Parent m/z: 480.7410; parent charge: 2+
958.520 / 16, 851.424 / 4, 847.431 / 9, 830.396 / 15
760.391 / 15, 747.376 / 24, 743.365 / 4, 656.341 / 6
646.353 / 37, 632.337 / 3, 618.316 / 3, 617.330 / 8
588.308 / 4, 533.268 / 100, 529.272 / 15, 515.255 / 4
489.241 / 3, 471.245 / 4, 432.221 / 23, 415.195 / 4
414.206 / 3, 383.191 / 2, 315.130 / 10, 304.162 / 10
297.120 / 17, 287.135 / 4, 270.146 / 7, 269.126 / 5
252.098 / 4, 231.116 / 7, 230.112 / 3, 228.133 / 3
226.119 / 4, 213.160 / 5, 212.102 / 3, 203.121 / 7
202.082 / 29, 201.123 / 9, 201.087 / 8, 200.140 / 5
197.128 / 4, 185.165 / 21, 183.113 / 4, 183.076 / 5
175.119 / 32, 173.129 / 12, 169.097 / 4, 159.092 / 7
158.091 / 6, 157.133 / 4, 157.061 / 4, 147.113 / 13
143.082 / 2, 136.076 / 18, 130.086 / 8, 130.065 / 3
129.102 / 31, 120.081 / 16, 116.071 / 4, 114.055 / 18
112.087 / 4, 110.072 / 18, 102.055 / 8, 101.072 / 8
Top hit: [+42.0106]-ASNITQER
Match confidence: confident
Could also be: none
Chemical formula: C38H65N13O16
Monoisotopic mass: 959.4672 Da
Precursor error: +0.2 ppm
Bond coverage: 7 of 7
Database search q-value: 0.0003
Protein: 40S ribosomal protein S15, putative (Tb07.22O10.360, Q57XN7)
Residues: 2-9
Taxon: Trypanosoma brucei
Observed mass: 959.467 Da
Labelled peaks:
  101.072 immonium Q
  102.055 immonium E
  112.087 immonium R-NH3
  114.055 b1
  158.091 y1-NH3
  175.119 y1
  183.076 b2-H2O
  200.140 int NI-CO
  201.087 b2
  202.082 int SN
  212.102 int TQ-H2O
  228.133 int NI
  230.112 int TQ
  287.135 a3
  297.120 b3-H2O
  304.162 y2
  315.130 b3
  414.206 y3-H2O
  415.195 y3-NH3
  432.221 y3
  515.255 y4-H2O
  533.268 y4
  646.353 y5
  743.365 y6-NH3
  760.391 y6
  830.396 y7-NH3
  847.431 y7

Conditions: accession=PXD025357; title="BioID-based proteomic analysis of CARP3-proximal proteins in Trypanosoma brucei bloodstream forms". The sample comes from Trypanosoma brucei. BioID streptavidin enrichment; short SDS-PAGE single band, reduction, alkylation, in-gel trypsin digest; nanoLC C18 108 min gradient on Q Exactive, positive mode, top-12 data-dependent HCD. Sample details: material: cells; time: bloodstream form. The protease used was trypsin. Which instrument? Q Exactive. Fragments with a clear isotope pattern were recalculated as singly charged ions.